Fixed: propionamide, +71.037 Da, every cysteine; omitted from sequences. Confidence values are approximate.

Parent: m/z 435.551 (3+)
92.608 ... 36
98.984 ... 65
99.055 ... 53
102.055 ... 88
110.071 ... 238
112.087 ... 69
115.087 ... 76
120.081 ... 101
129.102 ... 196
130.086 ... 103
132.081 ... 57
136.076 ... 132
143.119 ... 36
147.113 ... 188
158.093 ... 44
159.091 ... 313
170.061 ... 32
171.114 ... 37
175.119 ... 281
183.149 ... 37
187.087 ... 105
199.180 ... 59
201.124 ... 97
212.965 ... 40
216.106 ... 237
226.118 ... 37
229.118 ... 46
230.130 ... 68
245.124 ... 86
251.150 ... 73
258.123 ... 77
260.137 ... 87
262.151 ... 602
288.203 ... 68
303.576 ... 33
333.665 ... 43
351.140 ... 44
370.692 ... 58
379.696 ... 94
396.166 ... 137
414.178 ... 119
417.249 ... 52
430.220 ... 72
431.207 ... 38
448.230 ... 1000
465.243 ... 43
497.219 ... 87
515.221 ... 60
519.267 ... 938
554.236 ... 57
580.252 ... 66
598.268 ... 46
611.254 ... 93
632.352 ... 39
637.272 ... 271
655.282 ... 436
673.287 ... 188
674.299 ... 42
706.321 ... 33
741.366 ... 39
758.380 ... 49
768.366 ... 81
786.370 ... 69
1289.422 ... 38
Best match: EFHTTGLAWSR (confidence 99%)
Elemental formula: C59H85N17O17
Calculated mass: 1303.6309 Da
Cleavages seen: 7 of 10
Protein match: Adenylyl cyclase-associated protein 1 (CAP1, Q3SYV4)
Observed mass: 1303.631 Da
Fragment annotation: 448.230: y3; 519.267: y4; 262.151: y2; 655.282: b6-H2O; 159.091: imm(W); 175.119: y1; 110.071: imm(H); 216.106: y3-NH3(2+); 673.287: b6; 396.166: b3-H2O; 414.178: b3; 120.081: imm(F); 102.055: a1; 260.137: y4(2+); 497.219: b4-H2O; 245.124: y2-NH3; 768.366: b7-H2O; 258.123: AW internal; 430.220: y3-H2O; 786.370: b7; 112.087: imm(R-NH3); 230.130: AW-CO internal; 515.221: b4; 758.380: a7; 598.268: b5-H2O; 158.093: y1-NH3; 632.352: y5; 431.207: y3-NH3; 171.114: GL internal; 143.119: GL-CO internal

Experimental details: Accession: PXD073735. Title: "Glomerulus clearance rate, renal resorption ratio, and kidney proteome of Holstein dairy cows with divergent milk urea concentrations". Organism(s): Bos taurus. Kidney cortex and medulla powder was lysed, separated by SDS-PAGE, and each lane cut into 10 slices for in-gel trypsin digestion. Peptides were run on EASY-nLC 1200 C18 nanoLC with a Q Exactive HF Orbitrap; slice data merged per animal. Digestion enzyme: trypsin. Run on Q Exactive HF.